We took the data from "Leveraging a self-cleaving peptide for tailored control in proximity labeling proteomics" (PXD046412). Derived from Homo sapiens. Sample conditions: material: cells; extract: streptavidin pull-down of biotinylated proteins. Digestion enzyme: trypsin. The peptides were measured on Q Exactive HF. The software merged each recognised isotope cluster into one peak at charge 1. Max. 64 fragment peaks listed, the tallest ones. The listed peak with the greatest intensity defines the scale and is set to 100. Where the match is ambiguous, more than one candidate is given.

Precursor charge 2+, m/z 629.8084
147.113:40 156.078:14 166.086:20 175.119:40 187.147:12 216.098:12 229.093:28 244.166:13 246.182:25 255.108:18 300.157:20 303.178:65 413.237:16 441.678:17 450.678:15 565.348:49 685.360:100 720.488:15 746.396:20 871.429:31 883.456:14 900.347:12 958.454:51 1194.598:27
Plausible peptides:
1. VM[Oxidation]EHDGQSLVK: 0.99
Formula: C52H87N15O19S
Backbone bonds with an ion: 5 of 10
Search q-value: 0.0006
Protein: Protein ITPRID2 (ITPRID2, P28290)
Taxon: Homo sapiens
Neutral mass: 1257.602 Da
Fragment annotation:
147.113 40 y1
156.078 14 none
166.086 20 none
175.119 40 none
187.147 12 none
216.098 12 none
229.093 28 none
244.166 13 none
246.182 25 y2
255.108 18 none
300.157 20 none
303.178 65 none
413.237 16 none
441.678 17 b8-H2O++
450.678 15 b8++
565.348 49 none
685.360 100 none
720.488 15 none
746.396 20 y7
871.429 31 none
883.456 14 y8
900.347 12 b8
958.454 51 none
1194.598 27 none